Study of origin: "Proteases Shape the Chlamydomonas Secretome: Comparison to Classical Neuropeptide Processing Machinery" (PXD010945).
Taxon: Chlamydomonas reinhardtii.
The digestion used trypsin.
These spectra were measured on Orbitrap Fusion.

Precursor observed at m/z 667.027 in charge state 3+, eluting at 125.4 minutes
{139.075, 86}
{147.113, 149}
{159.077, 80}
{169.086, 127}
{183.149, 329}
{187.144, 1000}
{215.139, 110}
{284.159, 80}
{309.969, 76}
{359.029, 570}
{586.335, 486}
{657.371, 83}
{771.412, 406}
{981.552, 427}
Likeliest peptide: TISAFSPISNPINAPWGVK (prob. 90%)
Modifications: none
Formula: C93H143N23O26
Matched intensity: 70%
Protein match: S-formylglutathione hydrolase (CHLRE_03g158800v5, A0A2K3DW83)
Peak annotations:
m/z 147.11: y1
m/z 159.08: int(SA)
m/z 187.14: a2
m/z 215.14: b2
m/z 284.16: b3-H2O
m/z 586.34: y5
m/z 657.37: y6
m/z 771.41: y7
m/z 981.55: y9